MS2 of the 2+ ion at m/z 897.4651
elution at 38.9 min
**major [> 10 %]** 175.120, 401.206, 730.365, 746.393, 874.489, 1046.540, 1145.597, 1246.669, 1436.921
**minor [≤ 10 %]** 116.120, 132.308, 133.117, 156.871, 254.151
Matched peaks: 175.12 -> y1, 746.39 -> y6, 874.49 -> y7, 1046.54 -> y9, 1246.67 -> y11, 401.21 -> b4, 1145.60 -> b11, 254.15 -> b3-H2O, 730.37 -> b7-H2O
Candidates:
1) ATVEFTVGDKPVNNFR - 90%
Elemental formula: C80H124N22O25 | Calculated mass: 1792.9108 Da | Share of listed intensity explained: 88% | Bonds covered: 7 of 15 | Protein: Protein unc-119 homolog A (UNC119, Q13432) | Location: 145-160 | Taxon: Homo sapiens | Order taken from the database: A1-E4, T6-V7, G8-D9, V12-F15

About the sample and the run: This one is from Homo sapiens. Tandem mass spectra were obtained by HCD.